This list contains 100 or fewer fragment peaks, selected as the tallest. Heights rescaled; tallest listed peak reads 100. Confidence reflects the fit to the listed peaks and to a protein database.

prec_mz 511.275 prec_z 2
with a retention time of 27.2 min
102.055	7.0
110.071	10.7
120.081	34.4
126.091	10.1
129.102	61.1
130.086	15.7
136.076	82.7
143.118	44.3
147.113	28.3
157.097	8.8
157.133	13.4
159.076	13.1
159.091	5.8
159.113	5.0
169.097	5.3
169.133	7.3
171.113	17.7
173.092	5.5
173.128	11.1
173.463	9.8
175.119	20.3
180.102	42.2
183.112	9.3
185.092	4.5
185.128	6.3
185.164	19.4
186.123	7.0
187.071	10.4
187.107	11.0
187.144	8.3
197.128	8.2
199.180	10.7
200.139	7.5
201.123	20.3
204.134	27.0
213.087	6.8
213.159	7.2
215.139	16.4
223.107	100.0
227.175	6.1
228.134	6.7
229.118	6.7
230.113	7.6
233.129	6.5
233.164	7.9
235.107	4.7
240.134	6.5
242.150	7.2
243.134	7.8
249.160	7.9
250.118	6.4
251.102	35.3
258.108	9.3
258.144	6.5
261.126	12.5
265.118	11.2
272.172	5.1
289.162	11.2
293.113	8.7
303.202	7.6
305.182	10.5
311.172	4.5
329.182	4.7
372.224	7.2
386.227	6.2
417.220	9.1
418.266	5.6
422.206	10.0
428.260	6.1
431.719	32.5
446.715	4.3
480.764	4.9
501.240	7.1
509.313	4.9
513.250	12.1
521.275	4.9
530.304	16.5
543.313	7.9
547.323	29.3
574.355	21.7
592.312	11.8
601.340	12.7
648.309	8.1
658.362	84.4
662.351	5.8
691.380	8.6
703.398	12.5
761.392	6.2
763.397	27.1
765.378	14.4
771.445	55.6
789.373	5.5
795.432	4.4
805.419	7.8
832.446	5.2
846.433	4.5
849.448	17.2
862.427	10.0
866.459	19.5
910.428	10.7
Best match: SYLGALQNR (99%)
Modified residues: none; Molecular formula: C44H72N14O14; Calculated monoisotopic mass: 1020.5352 Da; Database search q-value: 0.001
Fragment matches:
136.076,Imm-Y
175.119,y1
223.107,a2
242.150,int LGA
251.102,b2
289.162,y2
386.227,y7^2
417.220,y3
530.304,y4
601.340,y5
658.362,y6
771.445,y7

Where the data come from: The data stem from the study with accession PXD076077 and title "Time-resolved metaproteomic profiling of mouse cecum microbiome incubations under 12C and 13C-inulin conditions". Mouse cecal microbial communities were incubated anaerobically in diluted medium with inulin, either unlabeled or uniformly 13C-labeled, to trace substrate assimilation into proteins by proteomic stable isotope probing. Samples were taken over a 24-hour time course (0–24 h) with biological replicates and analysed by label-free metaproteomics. Protein digestion was performed with trypsin. How were the spectra acquired? On Orbitrap Fusion, using HCD.